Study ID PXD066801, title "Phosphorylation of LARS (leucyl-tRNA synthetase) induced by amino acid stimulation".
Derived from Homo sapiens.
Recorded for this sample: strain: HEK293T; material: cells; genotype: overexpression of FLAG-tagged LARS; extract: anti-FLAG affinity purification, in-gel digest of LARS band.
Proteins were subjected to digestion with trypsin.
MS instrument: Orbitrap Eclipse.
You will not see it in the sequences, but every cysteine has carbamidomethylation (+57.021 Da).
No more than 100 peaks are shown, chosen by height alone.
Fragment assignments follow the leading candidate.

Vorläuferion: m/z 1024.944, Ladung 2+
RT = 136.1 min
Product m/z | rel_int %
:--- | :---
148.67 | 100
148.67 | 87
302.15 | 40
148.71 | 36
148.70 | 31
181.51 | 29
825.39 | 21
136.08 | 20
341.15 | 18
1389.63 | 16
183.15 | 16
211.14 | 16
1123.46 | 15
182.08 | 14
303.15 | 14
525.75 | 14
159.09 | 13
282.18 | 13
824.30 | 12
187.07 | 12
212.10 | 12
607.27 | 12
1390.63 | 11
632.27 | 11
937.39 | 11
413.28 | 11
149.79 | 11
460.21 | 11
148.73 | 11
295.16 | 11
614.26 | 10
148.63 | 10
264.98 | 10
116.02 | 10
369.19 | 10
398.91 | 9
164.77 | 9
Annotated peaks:
Y immonium: 136.08
b(9): 1123.46
y(1): 182.08
W immonium: 159.09
b(7): 824.30
b(2): 187.07
b(8): 937.39
y(2): 295.16
Match: GETDEEYLWCIEQTLY
ID confidence: 0.90
Alternative assignments: none in contention
Mods: only the fixed ones
Formula: C91H129N19O33S
Theoretical neutral mass: 2047.8721 Da
Matched intensity: 15%
Cleavages seen: 6 of 15
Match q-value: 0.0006
Protein's organism: Homo sapiens
Specificity: one end was not made by the enzyme